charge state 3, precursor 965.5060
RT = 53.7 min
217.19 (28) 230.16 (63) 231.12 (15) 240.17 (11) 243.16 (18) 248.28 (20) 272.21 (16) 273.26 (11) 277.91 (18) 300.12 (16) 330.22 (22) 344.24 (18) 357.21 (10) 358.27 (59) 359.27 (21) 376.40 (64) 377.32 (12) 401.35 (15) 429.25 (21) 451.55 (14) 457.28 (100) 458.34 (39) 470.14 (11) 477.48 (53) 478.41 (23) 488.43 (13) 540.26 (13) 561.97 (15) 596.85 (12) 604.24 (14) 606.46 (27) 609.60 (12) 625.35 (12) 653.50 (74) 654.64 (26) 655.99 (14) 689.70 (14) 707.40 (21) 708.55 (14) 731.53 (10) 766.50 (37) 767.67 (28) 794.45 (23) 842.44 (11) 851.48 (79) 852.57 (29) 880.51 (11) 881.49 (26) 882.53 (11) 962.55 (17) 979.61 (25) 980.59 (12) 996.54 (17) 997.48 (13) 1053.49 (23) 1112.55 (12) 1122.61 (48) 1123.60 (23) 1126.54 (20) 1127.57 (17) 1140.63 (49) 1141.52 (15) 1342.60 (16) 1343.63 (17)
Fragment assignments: y1 at 376.40 | y2 at 477.48 | y3 at 606.46 | y4 at 707.40 | y5 at 794.45 | y6 at 851.48 | y7 at 979.61 | y8 at 1126.54 | y10 at 1342.60 | b1 at 358.27 | b2 at 457.28 | b4 at 653.50 | b5 at 766.50 | b6 at 881.49 | b7 at 996.54 | b8 at 1053.49 | b9 at 1140.63 | y7-NH3 at 962.55 | b9-H2O at 1122.61 | a1 at 330.22 | a2 at 429.25 | y19-H2O++ or a9 at 1112.55 | y1 isotope at 377.32 | b2 isotope at 458.34 | y2 isotope at 478.41 | b4 isotope at 654.64 | y6 isotope at 852.57 | b6 isotope at 882.53 | y7 isotope at 980.59 | b7 isotope at 997.48 | y8 isotope at 1127.57 | b9 isotope at 1141.52
Peptide: [TMT6plex]-QVPVLDDGSLEGITDFQGSTETK[TMT6plex] [99%]
Modified residues: a TMT 6/10/11-plex tag on the N-terminus and a TMT 6/10/11-plex tag on K23
Formula: C120[13C]8H206N28[15N]2O45
Mass error: -0.0 ppm
Intensity explained: 66%
Bonds covered: 17 of 22
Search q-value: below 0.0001
Protein's organism: Mus musculus
Neutral mass: 2893.496 Da

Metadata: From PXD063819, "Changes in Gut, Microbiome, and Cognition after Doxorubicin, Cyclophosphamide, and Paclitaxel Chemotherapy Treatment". Species of origin: Mus musculus. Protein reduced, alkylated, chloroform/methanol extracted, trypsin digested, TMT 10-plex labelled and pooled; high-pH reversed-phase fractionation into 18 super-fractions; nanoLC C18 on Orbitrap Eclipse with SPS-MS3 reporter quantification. Proteolysis: trypsin. Tandem mass spectra were obtained on Orbitrap Eclipse. Fragment m/z values are accurate only to about 0.5.